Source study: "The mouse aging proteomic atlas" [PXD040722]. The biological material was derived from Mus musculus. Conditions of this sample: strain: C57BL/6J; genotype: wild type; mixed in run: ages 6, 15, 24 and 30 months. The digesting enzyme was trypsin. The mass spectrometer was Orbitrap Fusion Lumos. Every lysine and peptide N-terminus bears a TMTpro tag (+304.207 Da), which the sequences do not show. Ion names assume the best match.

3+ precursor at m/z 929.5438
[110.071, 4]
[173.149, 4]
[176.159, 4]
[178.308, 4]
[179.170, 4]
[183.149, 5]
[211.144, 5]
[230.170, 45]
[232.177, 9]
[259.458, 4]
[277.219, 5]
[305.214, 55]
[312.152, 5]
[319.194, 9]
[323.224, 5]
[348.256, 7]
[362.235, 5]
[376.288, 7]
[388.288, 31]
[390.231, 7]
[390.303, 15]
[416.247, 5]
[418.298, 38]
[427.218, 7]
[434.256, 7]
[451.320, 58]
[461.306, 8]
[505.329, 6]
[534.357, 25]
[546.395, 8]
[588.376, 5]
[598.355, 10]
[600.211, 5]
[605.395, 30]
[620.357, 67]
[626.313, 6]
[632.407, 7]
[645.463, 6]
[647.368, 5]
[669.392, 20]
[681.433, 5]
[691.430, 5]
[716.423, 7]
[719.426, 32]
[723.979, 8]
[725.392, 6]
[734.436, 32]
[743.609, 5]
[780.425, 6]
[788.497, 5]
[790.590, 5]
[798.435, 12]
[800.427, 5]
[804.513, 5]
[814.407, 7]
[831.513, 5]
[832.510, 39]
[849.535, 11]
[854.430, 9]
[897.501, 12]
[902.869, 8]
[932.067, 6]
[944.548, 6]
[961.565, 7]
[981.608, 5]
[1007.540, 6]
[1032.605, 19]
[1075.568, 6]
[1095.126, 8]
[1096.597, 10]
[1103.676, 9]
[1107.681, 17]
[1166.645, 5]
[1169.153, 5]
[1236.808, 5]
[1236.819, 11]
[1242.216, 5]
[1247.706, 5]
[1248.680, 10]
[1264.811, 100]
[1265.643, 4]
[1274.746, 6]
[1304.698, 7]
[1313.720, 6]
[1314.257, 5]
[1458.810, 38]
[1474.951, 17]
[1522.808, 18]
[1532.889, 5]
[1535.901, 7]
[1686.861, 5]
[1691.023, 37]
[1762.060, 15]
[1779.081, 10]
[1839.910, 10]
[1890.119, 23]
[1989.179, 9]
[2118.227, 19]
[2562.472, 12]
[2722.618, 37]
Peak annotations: y1 +K = 451.320, y2 +M[Oxidation] = 598.355, y3 +A = 669.392, y4 +E = 798.435, y5 +V = 897.501, y7 +AQ = 1096.597, y11 = 1522.808, b1 +L = 418.298, b2 +S = 505.329, b3 +D = 620.357, b4 +V = 719.426, b5 +L = 832.510, b6 +K = 1264.811, b7++ +P = 681.433, b8 +L = 1474.951, b9++ +T = 788.497, b10 +D = 1691.023, b11 +A = 1762.060, b12 +Q = 1890.119, b13 +V = 1989.179, b14 +E = 2118.227, b15++ +A = 1095.126, y2-CH4SO = 534.357, y3-CH4SO = 605.395, y4-CH4SO = 734.436, y4-H2O = 780.425, y6-CH4SO = 961.565, y7-CH4SO = 1032.605, y9-CH4SO = 1248.680, y11-CH4SO = 1458.810, a1 = 390.303, a4 = 691.430, a5 = 804.513, a6 = 1236.819, PL-CO internal = 183.149, PL internal = 211.144, PLTD internal = 427.218, LK internal = 546.395, PLTDAQ internal = 626.313, VLK internal = 645.463, tag ion = 305.214
Sequences that fit: {"LSDVLKPLTDAQVEAM[Oxidation]K": 0.99}
PTMs: oxidation on M16
Calculated mass: 2785.6081 Da
Precursor mass error: +0.5 ppm
Explained intensity: 65%
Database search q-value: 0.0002
Protein match: Symplekin (Sympk, Q80X82)
Position in protein: 546-562
Species: Mus musculus
Order taken from the database: none